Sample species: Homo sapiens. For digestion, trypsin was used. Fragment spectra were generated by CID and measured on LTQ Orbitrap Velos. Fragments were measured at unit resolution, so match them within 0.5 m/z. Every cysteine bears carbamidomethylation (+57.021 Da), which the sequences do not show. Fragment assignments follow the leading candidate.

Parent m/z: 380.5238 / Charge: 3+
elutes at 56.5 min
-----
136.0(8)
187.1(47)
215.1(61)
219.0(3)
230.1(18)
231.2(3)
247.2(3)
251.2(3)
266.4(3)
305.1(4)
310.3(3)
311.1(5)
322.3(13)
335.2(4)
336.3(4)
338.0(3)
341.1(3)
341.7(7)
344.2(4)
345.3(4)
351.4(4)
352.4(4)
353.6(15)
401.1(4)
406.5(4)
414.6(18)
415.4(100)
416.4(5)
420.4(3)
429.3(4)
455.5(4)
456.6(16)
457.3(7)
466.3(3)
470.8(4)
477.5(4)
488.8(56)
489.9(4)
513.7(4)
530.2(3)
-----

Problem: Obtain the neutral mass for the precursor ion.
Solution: Mass (neutral) 1138.550 Da, computed as (m/z − 1.00728) × 3.

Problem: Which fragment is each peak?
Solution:
429.3	y(3) +PFR(+10.01)
215.1	y(3)^2
415.4	y(6)^2 +FSR(+10.01)
488.8	y(7)^2 +M(+15.99)
311.1	b(2) +YM(+15.99)

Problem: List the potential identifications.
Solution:
* YM(+15.99)FSR(+10.01)PFR(+10.01) (prob. 90%)

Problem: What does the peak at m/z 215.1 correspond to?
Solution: That's y(3)^2 at m/z 215.1, in other words the last 3 residues (PFR), charge 2+.

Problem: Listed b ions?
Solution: b2.

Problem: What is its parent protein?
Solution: Large ribosomal subunit protein eL21 (RPL21, P46778), residues 13 to 20.